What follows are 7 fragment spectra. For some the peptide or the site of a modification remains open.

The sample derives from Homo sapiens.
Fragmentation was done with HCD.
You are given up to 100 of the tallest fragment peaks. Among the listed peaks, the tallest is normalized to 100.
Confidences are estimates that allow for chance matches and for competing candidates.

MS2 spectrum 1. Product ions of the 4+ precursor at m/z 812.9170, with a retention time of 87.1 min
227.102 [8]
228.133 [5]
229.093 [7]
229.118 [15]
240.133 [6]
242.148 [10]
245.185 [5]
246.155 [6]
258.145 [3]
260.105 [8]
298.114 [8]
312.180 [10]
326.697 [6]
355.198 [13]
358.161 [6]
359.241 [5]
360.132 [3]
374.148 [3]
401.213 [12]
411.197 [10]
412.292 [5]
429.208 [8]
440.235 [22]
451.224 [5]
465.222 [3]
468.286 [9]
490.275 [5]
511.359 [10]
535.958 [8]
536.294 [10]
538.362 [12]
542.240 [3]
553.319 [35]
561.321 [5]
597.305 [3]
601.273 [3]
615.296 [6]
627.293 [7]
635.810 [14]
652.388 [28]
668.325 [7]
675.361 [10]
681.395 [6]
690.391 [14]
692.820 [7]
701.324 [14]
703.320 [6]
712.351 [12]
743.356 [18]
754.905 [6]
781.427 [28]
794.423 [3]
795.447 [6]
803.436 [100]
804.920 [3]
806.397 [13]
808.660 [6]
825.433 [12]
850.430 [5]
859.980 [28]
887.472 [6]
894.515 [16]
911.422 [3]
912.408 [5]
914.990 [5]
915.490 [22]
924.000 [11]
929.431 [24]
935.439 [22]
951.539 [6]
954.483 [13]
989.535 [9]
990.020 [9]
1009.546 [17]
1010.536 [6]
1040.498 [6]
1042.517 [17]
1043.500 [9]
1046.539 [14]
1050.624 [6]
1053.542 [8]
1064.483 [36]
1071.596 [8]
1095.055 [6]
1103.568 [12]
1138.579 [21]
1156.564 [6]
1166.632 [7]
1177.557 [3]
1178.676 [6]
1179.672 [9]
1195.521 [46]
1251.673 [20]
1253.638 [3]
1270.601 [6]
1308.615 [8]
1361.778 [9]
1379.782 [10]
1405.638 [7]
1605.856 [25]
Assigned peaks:
| m/z | ion |
|---|---|
| 227.10 | int(PE) |
| 228.13 | int(LN) |
| 229.09 | int(NN) |
| 229.12 | b2 |
| 240.13 | int(EK-H2O) |
| 242.15 | int(QI) |
| 258.15 | int(EK) |
| 260.11 | int(MQ) |
| 312.18 | y2 |
| 326.70 | y5^2+ |
| 355.20 | int(PEK) |
| 358.16 | b3 |
| 360.13 | int(NNM) |
| 374.15 | int(NMQ) |
| 440.24 | y3 |
| 465.22 | b7^2+ |
| 535.96 | y13^3+ |
| 536.29 | y4-NH3 |
| 553.32 | y4 |
| 615.30 | b5 |
| 627.29 | b10-NH3^2+ |
| 635.81 | b10^2+ |
| 652.39 | y5 |
| 690.39 | y11^2+ |
| 692.82 | b11-NH3^2+ |
| 701.32 | b11^2+ |
| 712.35 | int(PEKLED) |
| 743.36 | b6 |
| 754.91 | y12^2+ |
| 781.43 | y6 |
| 794.42 | y13-H2O^2+ |
| 803.44 | y13^2+ |
| 859.98 | y14^2+ |
| 894.52 | y7 |
| 911.42 | b7-H2O |
| 912.41 | b7-NH3 |
| 914.99 | y15-H2O^2+ |
| 915.49 | y15-NH3^2+ |
| 924.00 | y15^2+ |
| 929.43 | b7 |
| 989.54 | y16^2+ |
| 1009.55 | y8 |
| 1042.52 | b8 |
| 1046.54 | y17^2+ |
| 1095.06 | y18-NH3^2+ |
| 1103.57 | y18^2+ |
| 1138.58 | y9 |
| 1156.56 | b9 |
| 1177.56 | b19^2+ |
| 1251.67 | y10 |
| 1270.60 | b10 |
| 1379.78 | y11 |
| 1605.86 | y13 |
Rank 1: IDEKEQWLNNMQIPEKLEDLEVIQHR with an M+1 precursor
Confidence in the match: 90%

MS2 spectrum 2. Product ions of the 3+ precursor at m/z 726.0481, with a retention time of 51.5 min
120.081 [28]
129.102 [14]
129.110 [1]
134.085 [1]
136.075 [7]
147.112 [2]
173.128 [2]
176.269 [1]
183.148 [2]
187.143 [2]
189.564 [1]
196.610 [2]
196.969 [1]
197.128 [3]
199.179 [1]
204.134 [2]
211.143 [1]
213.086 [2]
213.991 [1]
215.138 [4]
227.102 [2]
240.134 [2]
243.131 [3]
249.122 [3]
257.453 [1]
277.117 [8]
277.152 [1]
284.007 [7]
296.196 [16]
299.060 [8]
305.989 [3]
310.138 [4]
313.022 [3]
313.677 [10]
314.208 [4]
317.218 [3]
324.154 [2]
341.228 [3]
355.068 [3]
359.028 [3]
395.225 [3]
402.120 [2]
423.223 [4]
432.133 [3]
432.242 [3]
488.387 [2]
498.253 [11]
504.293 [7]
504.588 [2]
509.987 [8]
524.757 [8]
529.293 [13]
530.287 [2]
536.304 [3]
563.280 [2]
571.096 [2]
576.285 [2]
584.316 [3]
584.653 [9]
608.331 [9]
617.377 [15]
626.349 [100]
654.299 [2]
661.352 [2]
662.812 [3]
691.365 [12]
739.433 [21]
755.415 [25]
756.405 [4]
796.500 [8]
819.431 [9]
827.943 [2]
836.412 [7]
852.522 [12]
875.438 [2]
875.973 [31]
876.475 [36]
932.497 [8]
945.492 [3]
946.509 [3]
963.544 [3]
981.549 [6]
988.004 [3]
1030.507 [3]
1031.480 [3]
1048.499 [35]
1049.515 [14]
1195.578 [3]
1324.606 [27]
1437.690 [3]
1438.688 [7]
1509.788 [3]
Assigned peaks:
| m/z | ion |
|---|---|
| 120.08 | imm(F) |
| 129.10 | y1-H2O |
| 136.08 | imm(Y) |
| 147.11 | y1 |
| 183.15 | int(LP-CO) |
| 204.13 | y2 |
| 211.14 | int(LP) |
| 213.09 | int(PD) |
| 215.14 | int(EI-CO) |
| 243.13 | int(EI) |
| 249.12 | int(FE-CO) |
| 277.12 | int(FE) |
| 277.15 | int(LY) |
| 310.14 | int(PPD) |
| 313.68 | y6^2+ |
| 317.22 | y3 |
| 341.23 | b3 |
| 423.22 | int(LPPD) |
| 432.13 | int(SDND) |
| 432.24 | y4 |
| 504.29 | b4 |
| 524.76 | b9^2+ |
| 529.29 | y5 |
| 608.33 | y6-H2O |
| 617.38 | b5 |
| 626.35 | y6 |
| 654.30 | b11-NH3^2+ |
| 662.81 | b11^2+ |
| 739.43 | y7 |
| 819.43 | b7 |
| 852.52 | y8 |
| 963.54 | y9-H2O |
| 981.55 | y9 |
| 1030.51 | b9-H2O |
| 1031.48 | b9-NH3 |
| 1048.50 | b9 |
| 1195.58 | b10 |
| 1324.61 | b11 |
| 1437.69 | b12 |
Rank 1: RALYLSDNDFEILPPDIGK
Confidence in the match: 99%

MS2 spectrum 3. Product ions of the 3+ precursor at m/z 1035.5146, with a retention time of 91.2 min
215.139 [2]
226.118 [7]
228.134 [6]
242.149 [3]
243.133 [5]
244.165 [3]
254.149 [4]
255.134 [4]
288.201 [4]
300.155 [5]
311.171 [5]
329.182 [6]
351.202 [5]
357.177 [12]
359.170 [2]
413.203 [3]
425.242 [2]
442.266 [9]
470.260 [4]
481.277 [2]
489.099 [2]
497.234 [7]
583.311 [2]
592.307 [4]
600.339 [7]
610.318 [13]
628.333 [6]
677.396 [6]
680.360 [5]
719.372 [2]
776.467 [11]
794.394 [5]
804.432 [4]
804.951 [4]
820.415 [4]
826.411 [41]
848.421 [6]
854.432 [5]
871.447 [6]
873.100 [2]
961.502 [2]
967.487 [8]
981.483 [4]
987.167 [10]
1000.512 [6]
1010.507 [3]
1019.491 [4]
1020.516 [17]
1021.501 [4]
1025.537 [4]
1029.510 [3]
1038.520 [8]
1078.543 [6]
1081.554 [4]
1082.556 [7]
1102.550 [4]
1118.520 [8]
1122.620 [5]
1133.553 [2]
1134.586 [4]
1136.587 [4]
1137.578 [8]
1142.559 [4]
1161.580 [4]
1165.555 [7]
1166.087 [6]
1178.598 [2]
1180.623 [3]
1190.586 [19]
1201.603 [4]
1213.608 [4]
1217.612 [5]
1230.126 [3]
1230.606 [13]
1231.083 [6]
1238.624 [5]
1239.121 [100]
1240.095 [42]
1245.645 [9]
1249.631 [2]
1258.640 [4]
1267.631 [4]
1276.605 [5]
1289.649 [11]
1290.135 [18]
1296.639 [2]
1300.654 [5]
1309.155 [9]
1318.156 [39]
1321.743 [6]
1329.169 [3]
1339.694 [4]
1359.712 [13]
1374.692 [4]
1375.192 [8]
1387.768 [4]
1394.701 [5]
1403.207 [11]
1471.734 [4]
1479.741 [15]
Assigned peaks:
| m/z | ion |
|---|---|
| 228.13 | int(GLG) |
| 300.16 | b3 |
| 329.18 | a4 |
| 357.18 | b4 |
| 442.27 | a5 |
| 470.26 | b5 |
| 600.34 | a7 |
| 610.32 | b7-H2O |
| 628.33 | b7 |
| 680.36 | y12^2+ |
| 804.43 | b9-H2O |
| 1020.52 | y18^2+ |
| 1029.51 | precursor-H2O^3+ |
| 1133.55 | y20-NH3^2+ |
| 1190.59 | y21^2+ |
| 1230.13 | y22-H2O^2+ |
| 1230.61 | y22-NH3^2+ |
| 1239.12 | y22^2+ |
| 1289.65 | y23^2+ |
| 1309.16 | y24-H2O^2+ |
| 1318.16 | y24^2+ |
| 1359.71 | y12 |
| 1374.69 | y25^2+ |
| 1375.19 | y25^2+ iso1 |
| 1394.70 | b14-H2O |
| 1403.21 | y26^2+ |
Rank 1: GEIGLGTPPQN(+0.98)FTVAFDTGSSNLWVPSRR
Confidence in the match: 70%
Alternative assignments: GEIGLGTPPQ(+0.98)NFTVAFDTGSSNLWVPSRR (20%)

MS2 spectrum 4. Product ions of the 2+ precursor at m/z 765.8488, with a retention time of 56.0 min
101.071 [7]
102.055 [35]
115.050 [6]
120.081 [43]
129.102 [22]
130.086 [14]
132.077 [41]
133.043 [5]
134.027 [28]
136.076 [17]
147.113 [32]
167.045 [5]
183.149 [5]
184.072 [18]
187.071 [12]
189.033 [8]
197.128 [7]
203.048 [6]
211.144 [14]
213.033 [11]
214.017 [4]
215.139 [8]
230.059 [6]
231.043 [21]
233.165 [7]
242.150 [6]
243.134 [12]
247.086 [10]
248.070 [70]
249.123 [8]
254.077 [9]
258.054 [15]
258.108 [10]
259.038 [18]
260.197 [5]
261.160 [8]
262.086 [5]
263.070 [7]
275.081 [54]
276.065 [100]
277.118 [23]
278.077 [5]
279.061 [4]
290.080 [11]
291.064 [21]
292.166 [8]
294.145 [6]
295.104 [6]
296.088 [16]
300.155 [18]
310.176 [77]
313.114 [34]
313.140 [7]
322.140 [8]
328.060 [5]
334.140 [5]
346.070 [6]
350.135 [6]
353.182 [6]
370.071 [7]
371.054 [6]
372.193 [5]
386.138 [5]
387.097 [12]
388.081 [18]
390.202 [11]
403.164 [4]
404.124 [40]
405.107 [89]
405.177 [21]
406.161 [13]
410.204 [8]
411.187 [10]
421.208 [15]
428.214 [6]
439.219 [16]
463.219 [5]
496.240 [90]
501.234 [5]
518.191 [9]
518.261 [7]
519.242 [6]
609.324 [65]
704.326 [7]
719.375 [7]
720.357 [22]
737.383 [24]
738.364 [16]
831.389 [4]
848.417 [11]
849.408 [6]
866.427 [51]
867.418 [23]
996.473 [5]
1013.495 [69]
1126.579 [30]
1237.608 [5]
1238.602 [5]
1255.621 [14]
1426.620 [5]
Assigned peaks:
| m/z | ion |
|---|---|
| 101.07 | imm(Q) |
| 102.06 | imm(E) |
| 120.08 | imm(F) |
| 129.10 | y1-H2O |
| 130.09 | y1-NH3 |
| 133.04 | imm(C(cam)) |
| 136.08 | imm(Y) |
| 147.11 | y1 |
| 187.07 | int(GE) |
| 215.14 | int(EL-CO) |
| 233.17 | int(LF-CO) |
| 242.15 | int(QL) |
| 243.13 | int(EL) |
| 248.07 | a2 |
| 249.12 | int(FE-CO) |
| 258.05 | b2-H2O |
| 258.11 | int(EQ) |
| 259.04 | b2-NH3 |
| 261.16 | int(LF) |
| 262.09 | int(C(+57.02)E-CO) |
| 276.07 | b2 |
| 277.12 | int(FE) |
| 290.08 | int(C(+57.02)E) |
| 292.17 | y2-H2O |
| 300.16 | int(LGE) |
| 310.18 | y2 |
| 350.14 | int(GEY) |
| 372.19 | int(ELF-H2O) |
| 387.10 | b3-H2O |
| 388.08 | b3-NH3 |
| 390.20 | int(ELF) |
| 403.16 | int(C(+57.02)EL) |
| 405.11 | b3 |
| 405.18 | int(FEQ) |
| 421.21 | y3-H2O |
| 428.21 | int(EQLG) |
| 439.22 | y3 |
| 463.22 | int(LGEY) |
| 496.24 | y4 |
| 518.19 | b4 |
| 518.26 | int(LFEQ) |
| 519.24 | int(ELFE) |
| 609.32 | y5 |
| 719.38 | y6-H2O |
| 720.36 | y6-NH3 |
| 737.38 | y6 |
| 848.42 | y7-H2O |
| 866.43 | y7 |
| 996.47 | y8-NH3 |
| 1013.50 | y8 |
| 1126.58 | y9 |
| 1237.61 | y10-H2O |
| 1238.60 | y10-NH3 |
| 1255.62 | y10 |
Rank 1: N(+0.98)C(+57.02)ELFEQLGEYK
Confidence in the match: 99%

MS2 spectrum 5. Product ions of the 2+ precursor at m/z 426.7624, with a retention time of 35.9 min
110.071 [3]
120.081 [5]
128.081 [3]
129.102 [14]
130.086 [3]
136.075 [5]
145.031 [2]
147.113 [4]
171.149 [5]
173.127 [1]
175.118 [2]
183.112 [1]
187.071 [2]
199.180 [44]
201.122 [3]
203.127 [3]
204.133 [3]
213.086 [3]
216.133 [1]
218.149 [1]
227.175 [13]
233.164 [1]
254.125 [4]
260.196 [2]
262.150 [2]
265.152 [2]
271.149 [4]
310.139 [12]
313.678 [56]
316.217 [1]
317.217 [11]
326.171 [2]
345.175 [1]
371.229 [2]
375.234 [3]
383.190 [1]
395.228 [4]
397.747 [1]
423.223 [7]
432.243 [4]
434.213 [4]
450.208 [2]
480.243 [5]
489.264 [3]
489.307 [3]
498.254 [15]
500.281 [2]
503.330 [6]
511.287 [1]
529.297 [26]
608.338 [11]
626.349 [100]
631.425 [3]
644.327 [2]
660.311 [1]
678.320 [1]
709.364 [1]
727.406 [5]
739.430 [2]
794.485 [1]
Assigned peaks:
| m/z | ion |
|---|---|
| 129.10 | y1-H2O |
| 130.09 | y1-NH3 |
| 147.11 | y1 |
| 199.18 | a2 |
| 204.13 | y2 |
| 213.09 | int(PD) |
| 227.18 | b2 |
| 265.15 | y5^2+ |
| 310.14 | int(PPD) |
| 313.68 | y6^2+ |
| 317.22 | y3 |
| 326.17 | int(PDI) |
| 383.19 | int(PDIG) |
| 423.22 | int(LPPD) |
| 432.24 | y4 |
| 480.24 | int(PPDIG) |
| 511.29 | y5-H2O |
| 529.30 | y5 |
| 608.34 | y6-H2O |
| 626.35 | y6 |
| 739.43 | y7 |
Rank 1: ILPPDIGK
Confidence in the match: 99%

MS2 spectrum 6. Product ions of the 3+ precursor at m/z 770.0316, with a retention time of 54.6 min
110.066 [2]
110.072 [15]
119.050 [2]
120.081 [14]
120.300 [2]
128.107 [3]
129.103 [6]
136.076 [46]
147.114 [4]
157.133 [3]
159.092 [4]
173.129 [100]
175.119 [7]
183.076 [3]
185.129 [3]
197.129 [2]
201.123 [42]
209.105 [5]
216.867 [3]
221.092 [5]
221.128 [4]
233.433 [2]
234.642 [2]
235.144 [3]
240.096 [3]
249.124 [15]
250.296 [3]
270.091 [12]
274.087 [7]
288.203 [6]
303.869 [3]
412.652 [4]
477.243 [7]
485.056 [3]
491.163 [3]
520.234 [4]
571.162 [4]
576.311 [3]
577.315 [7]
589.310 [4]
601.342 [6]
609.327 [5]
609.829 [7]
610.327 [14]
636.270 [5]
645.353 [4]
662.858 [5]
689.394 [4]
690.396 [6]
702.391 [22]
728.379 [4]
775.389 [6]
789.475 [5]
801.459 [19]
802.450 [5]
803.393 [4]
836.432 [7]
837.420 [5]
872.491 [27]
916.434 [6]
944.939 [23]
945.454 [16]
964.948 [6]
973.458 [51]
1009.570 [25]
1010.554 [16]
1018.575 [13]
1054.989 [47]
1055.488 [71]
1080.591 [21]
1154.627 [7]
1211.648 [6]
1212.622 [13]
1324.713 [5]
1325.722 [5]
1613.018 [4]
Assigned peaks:
| m/z | ion |
|---|---|
| 110.07 | imm(H) |
| 136.08 | imm(Y) |
| 175.12 | y1 |
| 601.34 | y5 |
| 662.86 | y12^2+ |
| 702.39 | y6 |
| 728.38 | y13^2+ |
| 801.46 | y7 |
| 836.43 | y15^2+ |
| 872.49 | y8 |
| 916.43 | y16^2+ |
| 944.94 | y17^2+ |
| 964.95 | y18-NH3^2+ |
| 973.46 | y18^2+ |
| 1009.57 | y9 |
| 1080.59 | y10 |
| 1211.65 | y11 |
| 1324.71 | y12 |
| 1325.72 | y12 iso1 |
Rank 1: (+43.01)-VYGGGC(+57.02)SEMLMAHAVTQLANR
Confidence in the match: 90%

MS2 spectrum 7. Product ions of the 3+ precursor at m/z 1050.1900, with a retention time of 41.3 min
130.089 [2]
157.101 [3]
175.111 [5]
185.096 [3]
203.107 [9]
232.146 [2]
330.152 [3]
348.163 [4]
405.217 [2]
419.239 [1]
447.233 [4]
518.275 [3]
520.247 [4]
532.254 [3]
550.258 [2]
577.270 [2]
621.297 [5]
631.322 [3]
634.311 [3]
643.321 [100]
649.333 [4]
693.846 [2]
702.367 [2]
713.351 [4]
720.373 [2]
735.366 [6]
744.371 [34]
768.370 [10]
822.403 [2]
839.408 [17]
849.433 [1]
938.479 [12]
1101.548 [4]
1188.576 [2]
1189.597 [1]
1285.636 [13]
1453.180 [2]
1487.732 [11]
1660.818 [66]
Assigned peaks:
| m/z | ion |
|---|---|
| 203.11 | y3^2+ |
| 405.22 | y3 |
| 634.31 | y11-H2O^2+ |
| 744.37 | b14-NH3^2+ |
| 822.40 | y14^2+ |
| 1188.58 | y10 |
| 1487.73 | b14-NH3 |
Rank 1: QHGKVEIIANDQGNRTTPSYVAFTDTER with an M+1 precursor
Confidence in the match: 45%
Alternative assignments: QHGKVEIIAN(+0.98)DQGNRTTPSYVAFTDTER (5%)